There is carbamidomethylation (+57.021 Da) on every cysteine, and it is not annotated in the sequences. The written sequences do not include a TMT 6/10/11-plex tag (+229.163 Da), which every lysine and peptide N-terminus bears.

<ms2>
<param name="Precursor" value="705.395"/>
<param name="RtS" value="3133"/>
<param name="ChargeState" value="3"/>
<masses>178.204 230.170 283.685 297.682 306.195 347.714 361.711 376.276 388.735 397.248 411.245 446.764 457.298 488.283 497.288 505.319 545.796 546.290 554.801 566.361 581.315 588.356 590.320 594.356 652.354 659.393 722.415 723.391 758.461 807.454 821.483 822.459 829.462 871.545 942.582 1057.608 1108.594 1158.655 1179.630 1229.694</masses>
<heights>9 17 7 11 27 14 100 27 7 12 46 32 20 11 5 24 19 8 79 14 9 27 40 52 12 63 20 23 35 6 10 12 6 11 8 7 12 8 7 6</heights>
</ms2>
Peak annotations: 376.276 (y1) | 505.319 (y2) | 652.354 (y3) | 723.391 (y4) | 822.459 (y5) | 457.298 (b3) | 594.356 (b4) | 297.682 (b4 2+) | 722.415 (b5) | 361.711 (b5 2+) | 821.483 (b6) | 411.245 (b6 2+) | 446.764 (b7 2+) | 497.288 (b8 2+) | 1108.594 (b9) | 554.801 (b9 2+) | 1179.630 (b10) | 590.320 (b10 2+) | 588.356 (y3-CH4SO) | 659.393 (y4-CH4SO) | 758.461 (y5-CH4SO) | 871.545 (y6-CH4SO) | 942.582 (y7-CH4SO) | 1057.608 (y8-CH4SO) | 1158.655 (y9-CH4SO) | 1229.694 (y10-CH4SO) | 545.796 (b9-H2O 2+) | 546.290 (b9-NH3 2+) | 581.315 (b10-H2O 2+) | 566.361 (a4) | 230.170 (tag ion)
Top candidate: GLGHQVATDALVAM[Oxidation]EK
ID confidence: firm
PTMs: oxidation on M14
Formula: C86[13C]8H158N22[15N]2O28S
Explained intensity: 89%
Backbone bonds with an ion: 13 of 15
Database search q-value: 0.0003
Source protein: RNA-splicing ligase RtcB homolog (Rtcb, Q99LF4)
Residues whose order the peaks leave open: G1-G3

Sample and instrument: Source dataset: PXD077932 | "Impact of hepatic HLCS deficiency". Species sampled: Mus musculus. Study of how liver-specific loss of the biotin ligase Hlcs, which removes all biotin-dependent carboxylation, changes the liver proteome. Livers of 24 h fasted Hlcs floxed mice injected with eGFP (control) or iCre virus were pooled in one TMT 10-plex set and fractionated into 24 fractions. Conditions of this sample: run type: fraction series; material: liver; genotype: Hlcs floxed; time: 24 h fasted; tmt mix: eGFP-injected control and iCre-injected Hlcs liver knockout; fraction: 3. Digestion was done with trypsin. Instrument used: Orbitrap Fusion Lumos. Fragmentation used: HCD.